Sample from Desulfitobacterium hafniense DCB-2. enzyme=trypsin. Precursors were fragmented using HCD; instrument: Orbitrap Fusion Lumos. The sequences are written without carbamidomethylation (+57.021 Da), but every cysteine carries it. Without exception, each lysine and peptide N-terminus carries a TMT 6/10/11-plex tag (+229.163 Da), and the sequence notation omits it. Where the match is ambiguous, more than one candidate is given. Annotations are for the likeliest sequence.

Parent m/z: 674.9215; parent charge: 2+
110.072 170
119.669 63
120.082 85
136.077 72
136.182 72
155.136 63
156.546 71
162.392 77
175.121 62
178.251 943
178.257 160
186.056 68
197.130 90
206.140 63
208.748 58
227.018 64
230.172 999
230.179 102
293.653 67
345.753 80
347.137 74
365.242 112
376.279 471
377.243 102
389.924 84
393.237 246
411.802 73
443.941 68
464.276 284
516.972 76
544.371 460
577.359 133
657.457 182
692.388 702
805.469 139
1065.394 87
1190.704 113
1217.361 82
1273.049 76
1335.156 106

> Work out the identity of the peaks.
immonium Y at 136.08, intact tag at 230.17, a1 at 365.24, y1 at 376.28, b1 at 393.24, b2 at 464.28, y3 at 544.37, b3 at 577.36, y4 at 657.46, b4 at 692.39, b5 at 805.47

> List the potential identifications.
{"YALDLPAK": 0.99}